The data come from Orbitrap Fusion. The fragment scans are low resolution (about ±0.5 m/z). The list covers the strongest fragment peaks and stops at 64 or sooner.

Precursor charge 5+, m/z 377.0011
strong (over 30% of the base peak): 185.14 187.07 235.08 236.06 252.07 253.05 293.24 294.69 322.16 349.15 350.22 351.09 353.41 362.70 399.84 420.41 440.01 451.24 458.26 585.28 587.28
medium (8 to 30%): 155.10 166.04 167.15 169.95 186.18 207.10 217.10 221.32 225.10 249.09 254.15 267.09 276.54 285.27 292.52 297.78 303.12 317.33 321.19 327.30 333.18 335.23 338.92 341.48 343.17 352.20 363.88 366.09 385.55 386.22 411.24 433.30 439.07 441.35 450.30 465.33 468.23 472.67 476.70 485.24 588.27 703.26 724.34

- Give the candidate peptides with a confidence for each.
  DVK[Label:13C(6)15N(2)]PHNVMIDHEHR[Label:13C(6)15N(4)]K[Label:13C(6)15N(2)]
Match probability: 99%

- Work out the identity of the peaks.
  - 155.10: y1
- 321.19: y2
- 458.26: y3
- 587.28: y4
- 724.34: y5
- 362.70: y5^2
- 476.70: y7^2
- 585.28: b5
- 293.24: b5^2
- 350.22: b6^2
- 399.84: b7^2
- 465.33: b8^2
- 333.18: b3-18
- 187.07: a2
- 588.27: y4 13C